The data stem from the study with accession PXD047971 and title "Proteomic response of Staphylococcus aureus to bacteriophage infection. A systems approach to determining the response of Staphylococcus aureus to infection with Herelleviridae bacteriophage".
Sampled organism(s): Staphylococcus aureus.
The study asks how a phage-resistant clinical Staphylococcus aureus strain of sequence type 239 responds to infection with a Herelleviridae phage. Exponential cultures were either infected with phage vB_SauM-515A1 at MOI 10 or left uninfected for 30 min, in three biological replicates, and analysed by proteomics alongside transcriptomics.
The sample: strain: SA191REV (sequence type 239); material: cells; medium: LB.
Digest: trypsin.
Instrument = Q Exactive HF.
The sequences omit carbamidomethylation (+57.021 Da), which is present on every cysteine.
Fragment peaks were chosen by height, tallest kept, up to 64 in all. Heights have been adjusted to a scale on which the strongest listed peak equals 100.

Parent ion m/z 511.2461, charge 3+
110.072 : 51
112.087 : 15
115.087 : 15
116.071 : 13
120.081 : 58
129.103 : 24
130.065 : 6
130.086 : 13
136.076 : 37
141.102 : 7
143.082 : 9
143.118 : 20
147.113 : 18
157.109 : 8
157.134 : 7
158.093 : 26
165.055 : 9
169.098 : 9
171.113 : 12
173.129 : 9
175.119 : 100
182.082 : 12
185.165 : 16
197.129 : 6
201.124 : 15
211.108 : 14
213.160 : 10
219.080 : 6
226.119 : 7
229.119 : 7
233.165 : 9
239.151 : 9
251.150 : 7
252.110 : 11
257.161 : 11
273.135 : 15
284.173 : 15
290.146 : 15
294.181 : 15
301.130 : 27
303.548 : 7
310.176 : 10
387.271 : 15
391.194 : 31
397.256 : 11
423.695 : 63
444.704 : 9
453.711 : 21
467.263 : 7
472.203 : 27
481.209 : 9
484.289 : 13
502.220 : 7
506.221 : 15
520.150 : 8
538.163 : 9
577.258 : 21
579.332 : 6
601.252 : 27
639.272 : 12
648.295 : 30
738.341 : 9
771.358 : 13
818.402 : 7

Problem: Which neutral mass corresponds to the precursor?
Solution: 1530.716 Da = 3 × (m/z − 1.00728).

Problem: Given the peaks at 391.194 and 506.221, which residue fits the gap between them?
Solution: The interval measures 115.027 and matches aspartate (D), residue mass 115.027.

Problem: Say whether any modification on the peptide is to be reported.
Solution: No, none.

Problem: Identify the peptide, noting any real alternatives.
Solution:
- HYWNIGIAADTDR - 99%

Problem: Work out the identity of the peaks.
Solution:
175.119,y1
290.146,y2
391.194,y3
506.221,y4
577.258,y5
648.295,y6
818.402,y8
301.130,b2
601.252,b4
771.358,b6
157.109,y1-H2O
158.093,y1-NH3
273.135,a2
110.072,imm. H
112.087,imm. R-NH3
136.076,imm. Y

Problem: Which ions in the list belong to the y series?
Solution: y1, y2, y3, y4, y5, y6 and y8.